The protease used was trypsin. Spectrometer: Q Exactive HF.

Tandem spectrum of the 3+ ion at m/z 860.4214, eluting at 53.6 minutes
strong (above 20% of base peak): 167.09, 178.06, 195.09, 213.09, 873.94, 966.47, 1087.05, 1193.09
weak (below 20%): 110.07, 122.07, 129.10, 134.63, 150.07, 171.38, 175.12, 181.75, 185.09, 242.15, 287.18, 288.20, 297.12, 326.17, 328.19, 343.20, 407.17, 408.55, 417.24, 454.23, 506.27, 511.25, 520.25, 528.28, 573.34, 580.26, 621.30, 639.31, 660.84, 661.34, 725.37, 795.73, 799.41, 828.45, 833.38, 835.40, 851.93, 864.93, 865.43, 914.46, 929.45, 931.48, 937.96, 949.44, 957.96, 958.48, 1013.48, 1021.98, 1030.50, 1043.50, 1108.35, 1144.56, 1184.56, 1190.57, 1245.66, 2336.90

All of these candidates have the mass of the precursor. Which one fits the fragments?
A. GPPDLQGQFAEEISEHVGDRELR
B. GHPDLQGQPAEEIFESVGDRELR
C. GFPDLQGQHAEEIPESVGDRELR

B, which is GHPDLQGQPAEEIFESVGDRELR. Ion types: b and y; matched: 6 for A, 19 for B and 6 for C.

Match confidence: high
Identified fragments: immonium H = 110.07; a2 = 167.09; y1 = 175.12; internal-PD-CO = 185.09; b2 = 195.09; internal-PD = 213.09; internal-LQ = 242.15; y4^2 = 287.18; y2 = 288.20; internal-PDL = 326.17; b4 = 407.17; y3 = 417.24; internal-PDLQ = 454.23; internal-PDLQG = 511.25; b5 = 520.25; y4 = 573.34; internal-PDLQGQ = 639.31; y11^2 = 660.84; y12^2 = 725.37; y21^3 = 795.73; b8 = 833.38; y15-H2O^2 = 864.93; y15-NH3^2 = 865.43; y15^2 = 873.94; y8-NH3 = 914.46; y16-NH3^2 = 929.45; y8 = 931.48; y16^2 = 937.96; y17-NH3^2 = 957.96; y17^2 = 966.47; y18-NH3^2 = 1021.98; y18^2 = 1030.50; y9-NH3 = 1043.50; y19^2 = 1087.05; y20^2 = 1144.56; y21-NH3^2 = 1184.56; y10-NH3 = 1190.57; y21^2 = 1193.09